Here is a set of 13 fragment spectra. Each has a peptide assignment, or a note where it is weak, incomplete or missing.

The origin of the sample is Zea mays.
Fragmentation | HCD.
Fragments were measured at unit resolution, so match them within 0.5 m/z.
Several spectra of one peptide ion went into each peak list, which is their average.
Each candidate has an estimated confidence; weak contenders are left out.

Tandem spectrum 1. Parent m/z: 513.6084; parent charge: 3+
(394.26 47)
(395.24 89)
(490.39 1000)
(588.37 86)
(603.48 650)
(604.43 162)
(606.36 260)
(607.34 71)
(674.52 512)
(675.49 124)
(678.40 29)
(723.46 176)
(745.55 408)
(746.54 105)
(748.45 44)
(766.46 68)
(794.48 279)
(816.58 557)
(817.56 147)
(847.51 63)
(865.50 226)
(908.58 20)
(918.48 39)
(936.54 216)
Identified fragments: 490.39 (y4+), 603.48 (y5+), 816.58 (y8+), 674.52 (y6+), 745.55 (y7+), 794.48 (b8+), 606.36 (b6-H2O+), 865.50 (b9+), 936.54 (b10+), 723.46 (b7+), 604.43 (y5+ M+1), 817.56 (y8+ M+1), 675.49 (y6+ M+1), 746.54 (y7+ M+1), 395.24 (b4+), 766.46 (a8+), 847.51 (b9-H2O+), 918.48 (b10-H2O+), 908.58 (a10+)
Assignment: EGHAQTVAAALAMLR
ID confidence: good, 90%
Theoretical neutral mass: 1537.8035 Da
Backbone bonds with an ion: 6 of 14
Order not fixed by the main ion series: E1-A4, Q5-V7, A12-R15

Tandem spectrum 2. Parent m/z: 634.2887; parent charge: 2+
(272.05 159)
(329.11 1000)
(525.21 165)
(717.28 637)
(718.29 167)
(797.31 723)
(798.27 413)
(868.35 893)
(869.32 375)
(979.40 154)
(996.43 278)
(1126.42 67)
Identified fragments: 868.35 (y7+), 797.31 (y6+), 798.27 (y6+ M+1), 869.32 (y7+ M+1), 996.43 (y8+), 272.05 (b3+), 979.40 (y8-NH3+)
Assignment: AAEQASADWYR
ID confidence: good, 90%
Theoretical neutral mass: 1266.5629 Da
Backbone bonds with an ion: 3 of 10
Order not fixed by the main ion series: A1-E3, S6-R11

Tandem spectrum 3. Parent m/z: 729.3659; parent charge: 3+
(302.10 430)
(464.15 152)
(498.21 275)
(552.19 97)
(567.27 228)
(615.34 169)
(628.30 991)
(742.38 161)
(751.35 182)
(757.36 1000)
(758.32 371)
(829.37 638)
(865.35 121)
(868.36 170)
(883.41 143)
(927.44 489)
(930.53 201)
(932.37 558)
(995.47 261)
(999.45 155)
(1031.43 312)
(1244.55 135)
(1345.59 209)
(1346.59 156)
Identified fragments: 757.36 (y7+), 628.30 (y6+), 927.44 (y9+), 758.32 (y7+ M+1), 498.21 (y5-NH3+), 1345.59 (y13+), 742.38 (b7+), 1346.59 (y13+ M+1), 999.45 (b10+), 464.15 (b5-H2O+ or y9++), 1244.55 (y12+)
Assignment: EVVPGM[+15.9949]IVTGMEVAEIDGAPR
ID confidence: good, 90%
Theoretical neutral mass: 2185.0759 Da
Backbone bonds with an ion: 7 of 20
Order not fixed by the main ion series: E1-I7, M11-E12, V13-A14, I16-R21

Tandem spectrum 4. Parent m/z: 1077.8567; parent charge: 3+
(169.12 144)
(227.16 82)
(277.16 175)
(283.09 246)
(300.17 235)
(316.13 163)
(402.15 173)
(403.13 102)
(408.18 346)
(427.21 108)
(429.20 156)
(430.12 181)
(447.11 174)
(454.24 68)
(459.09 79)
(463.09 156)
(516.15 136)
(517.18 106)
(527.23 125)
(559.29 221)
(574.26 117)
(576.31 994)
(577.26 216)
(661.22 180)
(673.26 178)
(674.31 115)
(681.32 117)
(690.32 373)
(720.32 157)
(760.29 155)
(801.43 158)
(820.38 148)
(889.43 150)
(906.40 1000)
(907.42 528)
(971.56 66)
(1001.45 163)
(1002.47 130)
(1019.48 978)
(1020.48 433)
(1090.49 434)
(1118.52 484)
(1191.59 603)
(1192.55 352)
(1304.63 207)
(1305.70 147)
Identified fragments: 906.40 (y8+ or b9+), 576.31 (y5+), 1019.48 (y9+ or b10+), 1191.59 (y11+), 1118.52 (b11+), 1090.49 (y10+), 690.32 (y6+), 1192.55 (y11+ M+1), 408.18 (y3+), 300.17 (b3+), 559.29 (y5-NH3+), 577.26 (y5+ M+1), 1304.63 (y12+), 673.26 (y6-NH3+), 277.16 (y2-NH3+), 447.11 (b4+), 1001.45 (b10-H2O+ or y9-H2O+), 801.43 (y7-H2O+), 720.32 (b7-H2O+), 429.20 (b4-H2O+), 1305.70 (y12+ M+1), 169.12 (b2-H2O+), 681.32 (b6+)
Assignment: EGLFFSGPALVFEGEESMITAISENPANFK
ID confidence: good, 90%
Theoretical neutral mass: 3230.5482 Da
Backbone bonds with an ion: 10 of 29
Order not fixed by the main ion series: E1-L3, F5-S6, G7-V11, F12-M18, A21-E24, P26-A27, N28-K30

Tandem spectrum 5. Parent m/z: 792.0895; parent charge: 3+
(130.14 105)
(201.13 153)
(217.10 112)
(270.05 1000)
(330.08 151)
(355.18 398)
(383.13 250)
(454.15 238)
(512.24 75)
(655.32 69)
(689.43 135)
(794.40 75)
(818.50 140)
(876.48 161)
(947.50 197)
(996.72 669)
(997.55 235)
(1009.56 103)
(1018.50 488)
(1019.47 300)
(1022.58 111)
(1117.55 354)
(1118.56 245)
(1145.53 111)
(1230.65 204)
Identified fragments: 270.05 (b3+), 996.72 (y18++), 1018.50 (y9+), 355.18 (a4+), 1117.55 (y10+), 1019.47 (y9+ M+1), 383.13 (b4+), 1118.56 (y10+ M+1), 454.15 (b5+), 1230.65 (y11+), 947.50 (y8+), 818.50 (y7+), 689.43 (y6+), 794.40 (y14++)
Assignment: DPGIAGLYDELLVAEELKPFGK
ID confidence: good, 90%
Theoretical neutral mass: 2373.2468 Da
Backbone bonds with an ion: 10 of 21
From protein: Phosphoenolpyruvate carboxylase 1 (PEP1, P04711)
Location: 837-858
Order not fixed by the main ion series: D1-G3, G6-Y8, D9-L11, L17-K22

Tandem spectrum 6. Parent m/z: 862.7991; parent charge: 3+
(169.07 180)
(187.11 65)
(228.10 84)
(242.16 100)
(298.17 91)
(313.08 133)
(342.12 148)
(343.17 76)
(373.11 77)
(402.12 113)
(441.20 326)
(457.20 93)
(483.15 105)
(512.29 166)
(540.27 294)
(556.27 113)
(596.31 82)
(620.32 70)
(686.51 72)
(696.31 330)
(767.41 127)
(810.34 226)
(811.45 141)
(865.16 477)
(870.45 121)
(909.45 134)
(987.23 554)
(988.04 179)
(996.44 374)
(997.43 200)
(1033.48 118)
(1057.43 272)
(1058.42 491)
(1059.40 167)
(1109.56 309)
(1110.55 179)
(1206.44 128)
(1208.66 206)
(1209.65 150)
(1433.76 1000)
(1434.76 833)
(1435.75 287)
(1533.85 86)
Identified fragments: 987.23 (y17++), 865.16 (y15++), 996.44 (y8+), 696.31 (y5+), 1109.56 (y9+), 810.34 (y6+), 1208.66 (y10+), 997.43 (y8+ M+1), 1110.55 (y9+ M+1), 512.29 (y13+++), 1209.65 (y10+ M+1), 811.45 (y6+ M+1), 909.45 (y7+), 1206.44 (b23++), 767.41 (y13++), 457.20 (a5+), 1533.85 (y13+), 596.31 (b7-NH3+), 620.32 (y16-H2O+++)
Assignment: AVINSGAPFPVVPQ[+0.9840]VISVNPTHWR
ID confidence: tentative, 55%
Close rivals: AVIN[+0.9840]SGAPFPVVPQVISVNPTHWR [speculative, 15%]; AVINSGAPFPVVPQVISVN[+0.9840]PTHWR [speculative, 15%]

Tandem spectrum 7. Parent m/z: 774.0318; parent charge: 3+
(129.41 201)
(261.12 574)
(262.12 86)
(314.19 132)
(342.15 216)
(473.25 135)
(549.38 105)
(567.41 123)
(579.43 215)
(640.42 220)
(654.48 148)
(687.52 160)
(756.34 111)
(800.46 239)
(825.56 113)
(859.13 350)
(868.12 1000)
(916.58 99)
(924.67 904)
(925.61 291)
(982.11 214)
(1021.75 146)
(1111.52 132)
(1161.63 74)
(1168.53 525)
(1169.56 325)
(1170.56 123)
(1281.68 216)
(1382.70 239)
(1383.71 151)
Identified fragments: 868.12 (y17++), 924.67 (y18++), 261.12 (b2+), 1168.53 (y11+), 859.13 (y17-H2O++), 1169.56 (y11+ M+1), 1382.70 (y13+), 800.46 (y7+), 640.42 (y6+), 342.15 (b3-H2O+), 1281.68 (y12+), 687.52 (y20+++), 654.48 (y19+++), 1021.75 (y20-H2O++), 473.25 (b4+), 1111.52 (y10+)
Assignment: EMVILSGAHTIGSSHC[+57.0215]SSFSGR
ID confidence: good, 90%
Theoretical neutral mass: 2319.0736 Da
Backbone bonds with an ion: 10 of 21
Order not fixed by the main ion series: E1-M2, S6-H9, S13-H15, S17-R22

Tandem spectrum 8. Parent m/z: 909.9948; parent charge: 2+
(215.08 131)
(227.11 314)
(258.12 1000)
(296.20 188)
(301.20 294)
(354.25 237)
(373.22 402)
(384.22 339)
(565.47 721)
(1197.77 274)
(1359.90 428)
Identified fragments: 258.12 (b3+), 1359.90 (y11+), 301.20 (a4+), 354.25 (y3-H2O+)
Assignment: AEGAMYLFPQILLPQK
ID confidence: tentative, 60%

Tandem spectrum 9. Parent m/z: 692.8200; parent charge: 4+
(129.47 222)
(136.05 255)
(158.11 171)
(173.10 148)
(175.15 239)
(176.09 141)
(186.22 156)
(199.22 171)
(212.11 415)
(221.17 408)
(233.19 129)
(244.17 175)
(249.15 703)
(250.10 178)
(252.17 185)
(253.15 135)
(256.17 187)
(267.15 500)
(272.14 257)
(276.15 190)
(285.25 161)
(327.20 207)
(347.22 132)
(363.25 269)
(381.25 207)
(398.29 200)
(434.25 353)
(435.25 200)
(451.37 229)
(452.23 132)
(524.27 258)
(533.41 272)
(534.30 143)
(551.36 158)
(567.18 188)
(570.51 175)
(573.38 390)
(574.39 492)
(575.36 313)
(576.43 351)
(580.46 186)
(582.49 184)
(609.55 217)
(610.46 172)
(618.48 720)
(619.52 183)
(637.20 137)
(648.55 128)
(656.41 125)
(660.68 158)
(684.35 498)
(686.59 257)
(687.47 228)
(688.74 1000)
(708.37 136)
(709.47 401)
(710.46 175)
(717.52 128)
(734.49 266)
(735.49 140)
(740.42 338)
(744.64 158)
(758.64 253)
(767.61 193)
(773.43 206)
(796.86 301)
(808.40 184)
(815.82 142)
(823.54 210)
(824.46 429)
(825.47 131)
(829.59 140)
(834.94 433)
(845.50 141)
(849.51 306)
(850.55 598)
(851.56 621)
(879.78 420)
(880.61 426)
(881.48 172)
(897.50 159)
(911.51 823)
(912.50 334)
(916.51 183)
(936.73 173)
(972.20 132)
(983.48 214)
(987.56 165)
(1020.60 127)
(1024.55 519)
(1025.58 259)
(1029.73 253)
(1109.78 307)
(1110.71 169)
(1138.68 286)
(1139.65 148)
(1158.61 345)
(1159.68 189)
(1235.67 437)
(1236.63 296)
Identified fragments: 688.74 (precursor-H2O++++), 911.51 (y7+), 618.48 (y10++), 249.15 (b2-H2O+), 1024.55 (y8+), 267.15 (b2+), 1235.67 (y10+), 834.94 (y21+++), 824.46 (y6+), 709.47 (y5+), 434.25 (b4-H2O+), 740.42 (y18+++), 912.50 (y7+ M+1), 1109.78 (y18++), 796.86 (y20+++), 1236.63 (y10+ M+1), 1138.68 (y9+ or b10+), 363.25 (b3-H2O+), 1025.58 (y8+ M+1), 136.05 (immonium Y), 1029.73 (y17++), 175.15 (y1+), 451.37 (y3+), 381.25 (b3+), 773.43 (y19+++ or b20+++), 767.61 (b13++), 580.46 (y4+), 808.40 (b7-H2O+), 710.46 (y5+ M+1), 936.73 (y15++), 897.50 (b8+), 551.36 (b5+), 815.82 (y13++ or b14++), 972.20 (y16++), 825.47 (y6+ M+1)
Assignment: EHNAVC[+57.0215]DAIKEEHPNLSDEELYR
ID confidence: firm, 99%
Theoretical neutral mass: 2767.2508 Da
Backbone bonds with an ion: 14 of 22
Order not fixed by the main ion series: E1-H2, A4-V5, I9-H13, P14-N15, L21-Y22

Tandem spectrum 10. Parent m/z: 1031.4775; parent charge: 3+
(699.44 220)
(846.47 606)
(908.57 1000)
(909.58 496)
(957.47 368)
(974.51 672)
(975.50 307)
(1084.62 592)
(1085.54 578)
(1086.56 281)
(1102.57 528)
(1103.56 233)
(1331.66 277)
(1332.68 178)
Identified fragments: 908.57 (b8+), 974.51 (y9+), 846.47 (y8+), 1102.57 (y10+), 909.58 (b8+ M+1), 957.47 (y9-NH3+), 975.50 (y9+ M+1), 1331.66 (y12+), 1103.56 (y10+ M+1), 699.44 (y7-H2O+), 1332.68 (y12+ M+1)
Assignment: DDKPLEPLPPAAAETESTQQQEDEDGGPK
ID confidence: tentative, 60%

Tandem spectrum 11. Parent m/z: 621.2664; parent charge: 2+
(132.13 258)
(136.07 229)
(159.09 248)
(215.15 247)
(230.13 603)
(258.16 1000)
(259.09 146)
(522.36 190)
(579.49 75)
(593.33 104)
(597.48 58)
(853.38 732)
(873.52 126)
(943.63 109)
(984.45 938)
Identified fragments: 258.16 (b2+), 984.45 (y8+), 853.38 (y7+), 230.13 (a2+), 159.09 (immonium W), 522.36 (y4+)
Assignment: AWMSDEEFAR
ID confidence: good, 90%
Theoretical neutral mass: 1240.5183 Da
Backbone bonds with an ion: 3 of 9
Order not fixed by the main ion series: A1-W2, S4-E6, E7-R10

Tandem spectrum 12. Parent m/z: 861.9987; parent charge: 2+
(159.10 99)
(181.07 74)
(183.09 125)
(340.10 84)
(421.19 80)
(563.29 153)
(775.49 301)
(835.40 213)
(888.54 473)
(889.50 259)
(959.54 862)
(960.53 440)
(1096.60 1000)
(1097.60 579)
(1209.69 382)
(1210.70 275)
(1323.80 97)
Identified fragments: 1096.60 (y9+), 959.54 (y8+), 1097.60 (y9+ M+1), 888.54 (y7+), 960.53 (y8+ M+1), 1209.69 (y10+), 775.49 (y6+), 1210.70 (y10+ M+1), 889.50 (y7+ M+1), 835.40 (b8+), 563.29 (y4+), 183.09 (b2-H2O+)
Assignment: AEAELLHAIVLLFQR
ID confidence: good, 90%
Theoretical neutral mass: 1721.9828 Da
Backbone bonds with an ion: 6 of 14
Order not fixed by the main ion series: A1-L5, V10-L11, L12-R15

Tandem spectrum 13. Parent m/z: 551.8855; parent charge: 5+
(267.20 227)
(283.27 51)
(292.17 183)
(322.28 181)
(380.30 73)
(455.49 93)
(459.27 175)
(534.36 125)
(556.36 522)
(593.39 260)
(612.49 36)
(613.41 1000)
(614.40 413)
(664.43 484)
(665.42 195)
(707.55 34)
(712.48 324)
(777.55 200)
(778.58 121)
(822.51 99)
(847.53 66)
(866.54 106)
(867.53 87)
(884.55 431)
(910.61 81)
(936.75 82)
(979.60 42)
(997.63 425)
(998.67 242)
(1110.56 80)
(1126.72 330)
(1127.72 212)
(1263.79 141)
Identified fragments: 613.41 (y5+), 556.36 (y4+), 664.43 (b7+), 884.55 (y8+), 997.63 (y9+), 614.40 (y5+ M+1), 1126.72 (y10+), 712.48 (y6+), 998.67 (y9+ M+1), 267.20 (b6-H2O++), 1127.72 (y10+ M+1), 777.55 (b8+), 665.42 (b7+ M+1), 322.28 (y2+), 459.27 (y3+), 1263.79 (y11+), 778.58 (b8+ M+1), 866.54 (y8-H2O+), 936.75 (b17++), 380.30 (b8-H2O++), 979.60 (y9-H2O+)
Assignment: ALGDHGIIC[+57.0215]LEDVVHEIATVGPHFR
ID confidence: good, 90%
Theoretical neutral mass: 2754.3912 Da
Backbone bonds with an ion: 11 of 24
Order not fixed by the main ion series: A1-I7, C9-V14, A18-T19, F24-R25